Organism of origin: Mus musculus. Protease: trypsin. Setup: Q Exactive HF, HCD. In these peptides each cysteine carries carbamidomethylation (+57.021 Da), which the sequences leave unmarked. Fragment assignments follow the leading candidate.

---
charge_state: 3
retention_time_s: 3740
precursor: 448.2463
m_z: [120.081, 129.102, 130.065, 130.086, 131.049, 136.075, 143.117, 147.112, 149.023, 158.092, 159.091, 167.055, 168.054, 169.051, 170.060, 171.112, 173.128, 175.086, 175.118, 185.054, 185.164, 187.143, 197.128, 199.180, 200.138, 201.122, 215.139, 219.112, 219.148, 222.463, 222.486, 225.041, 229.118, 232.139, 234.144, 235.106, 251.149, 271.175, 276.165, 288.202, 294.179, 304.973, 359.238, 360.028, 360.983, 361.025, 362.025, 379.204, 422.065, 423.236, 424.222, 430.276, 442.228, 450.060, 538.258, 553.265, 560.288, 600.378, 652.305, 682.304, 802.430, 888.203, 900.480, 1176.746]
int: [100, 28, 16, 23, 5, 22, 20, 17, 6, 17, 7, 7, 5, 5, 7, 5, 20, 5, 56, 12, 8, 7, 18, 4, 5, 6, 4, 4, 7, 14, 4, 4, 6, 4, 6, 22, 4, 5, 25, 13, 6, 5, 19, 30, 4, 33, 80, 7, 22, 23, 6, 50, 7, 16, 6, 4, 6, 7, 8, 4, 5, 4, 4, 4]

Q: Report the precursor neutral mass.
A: That works out to 1341.717 Da: (m/z − 1.00728) × 3.

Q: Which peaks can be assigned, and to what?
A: 175.118: y1 +R; 288.202: y2 +L; 359.238: y3 +A; 430.276: y4 +A; 600.378: y6 +GL; 802.430: y8 +DS; 442.228: b4; 158.092: y1-NH3; 271.175: y2-NH3; 424.222: b4-H2O

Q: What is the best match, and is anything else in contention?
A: QLEAVDSGLAALR
Confidence in the match: 0.99

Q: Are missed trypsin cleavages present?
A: Missed cleavages: none.